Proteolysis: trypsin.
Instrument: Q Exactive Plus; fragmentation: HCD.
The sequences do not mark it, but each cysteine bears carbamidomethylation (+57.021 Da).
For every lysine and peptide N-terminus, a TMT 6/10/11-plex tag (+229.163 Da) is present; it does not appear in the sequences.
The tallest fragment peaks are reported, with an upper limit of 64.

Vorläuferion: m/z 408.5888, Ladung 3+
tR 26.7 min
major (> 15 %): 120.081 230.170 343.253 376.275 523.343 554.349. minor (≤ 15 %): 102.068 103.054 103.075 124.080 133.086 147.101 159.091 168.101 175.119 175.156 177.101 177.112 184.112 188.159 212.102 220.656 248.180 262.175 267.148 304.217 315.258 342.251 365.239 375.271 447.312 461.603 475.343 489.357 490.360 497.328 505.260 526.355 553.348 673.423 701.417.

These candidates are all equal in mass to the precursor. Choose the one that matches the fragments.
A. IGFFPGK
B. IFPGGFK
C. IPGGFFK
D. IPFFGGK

Answer: C
A count of matched b and y ions gives 2 for A, 5 for B, 7 for C and 2 for D.

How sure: confident, 98%
Explained peaks: y1 at 376.275, y2 at 523.343, y2^2 at 262.175, b1 at 343.253, b3 at 497.328, b4 at 554.349, b5 at 701.417, a1 at 315.258, a4 at 526.355, a5 at 673.423, PGG internal at 212.102, F immonium at 120.081, whole tag at 230.170